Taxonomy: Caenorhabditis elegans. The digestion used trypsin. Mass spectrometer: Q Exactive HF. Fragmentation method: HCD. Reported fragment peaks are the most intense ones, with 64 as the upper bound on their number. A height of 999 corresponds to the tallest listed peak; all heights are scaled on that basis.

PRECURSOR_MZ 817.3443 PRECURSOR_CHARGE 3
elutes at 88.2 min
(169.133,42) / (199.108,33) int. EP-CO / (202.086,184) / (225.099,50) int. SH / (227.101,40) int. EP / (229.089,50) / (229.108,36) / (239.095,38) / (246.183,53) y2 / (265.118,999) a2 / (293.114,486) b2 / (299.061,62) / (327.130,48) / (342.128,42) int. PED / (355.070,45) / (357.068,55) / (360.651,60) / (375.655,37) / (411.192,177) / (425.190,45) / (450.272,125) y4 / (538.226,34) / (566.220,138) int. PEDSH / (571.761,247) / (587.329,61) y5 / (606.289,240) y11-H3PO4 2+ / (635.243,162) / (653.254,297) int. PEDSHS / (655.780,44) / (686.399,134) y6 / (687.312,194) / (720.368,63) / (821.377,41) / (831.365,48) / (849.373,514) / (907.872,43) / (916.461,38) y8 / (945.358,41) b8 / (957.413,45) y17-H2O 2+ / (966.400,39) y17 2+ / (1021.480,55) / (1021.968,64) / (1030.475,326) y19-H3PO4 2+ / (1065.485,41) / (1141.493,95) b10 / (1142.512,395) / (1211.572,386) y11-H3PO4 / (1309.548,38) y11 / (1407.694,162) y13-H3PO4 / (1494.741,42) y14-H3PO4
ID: YEPEDSHSPVPS[Phospho]EDDVHGFVK
ID confidence: 99%
Modified residues: phosphorylation on S12
Monoisotopic mass: 2449.0111 Da
Precursor mass error: -0.0 ppm
Matched intensity: 58%
Backbone bonds with an ion: 9 of 20
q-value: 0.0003
From protein: AO13 ankyrin (unc-44, Q17343)
Measured neutral mass: 2449.011 Da
Order not fixed by the main ion series: Y1-E2, P3-E4, D5-S8, P9-V10, P11-E13, G18-F19, V20-K21